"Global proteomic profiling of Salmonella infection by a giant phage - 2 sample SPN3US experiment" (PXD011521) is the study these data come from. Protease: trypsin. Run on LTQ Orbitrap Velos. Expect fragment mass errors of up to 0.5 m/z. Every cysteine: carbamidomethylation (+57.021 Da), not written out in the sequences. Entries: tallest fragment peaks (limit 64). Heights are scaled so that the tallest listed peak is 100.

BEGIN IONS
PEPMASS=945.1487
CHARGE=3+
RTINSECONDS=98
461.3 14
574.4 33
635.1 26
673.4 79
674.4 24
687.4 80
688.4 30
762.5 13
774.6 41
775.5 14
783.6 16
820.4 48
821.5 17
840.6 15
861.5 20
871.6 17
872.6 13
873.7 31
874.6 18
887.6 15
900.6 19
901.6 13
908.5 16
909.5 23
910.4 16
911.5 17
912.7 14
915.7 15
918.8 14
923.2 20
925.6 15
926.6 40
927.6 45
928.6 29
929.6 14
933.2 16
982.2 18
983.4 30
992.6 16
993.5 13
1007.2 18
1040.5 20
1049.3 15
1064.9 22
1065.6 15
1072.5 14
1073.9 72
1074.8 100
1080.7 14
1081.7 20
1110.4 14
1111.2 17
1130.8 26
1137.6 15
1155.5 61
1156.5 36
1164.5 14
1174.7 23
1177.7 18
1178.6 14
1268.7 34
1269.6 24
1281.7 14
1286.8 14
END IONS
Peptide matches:
1) IIM[Oxidation]AEIPSPLGNITVIN[Deamidated]GYFPQGESR (good)
Modifications: oxidation on M3 and deamidation on N17; Chemical formula: C127H201N31O40S; Error: -4.4 ppm; Backbone bonds with an ion: 11 of 25
Peak assignments:
ion	m/z
y6	673.4
y7	820.4
y8	983.4
y9	1040.5
y10	1155.5
y11	1268.7
y11++	635.1
y18++	982.2
y20++	1073.9
y21++	1130.8
b5	574.4
b6	687.4
b8	871.6
b10	1081.7
b15++	783.6
b24++	1286.8
b15-H2O++	774.6
y6 13C	674.4
b6 13C	688.4
y7 13C	821.5
y10 13C	1156.5
y11 13C	1269.6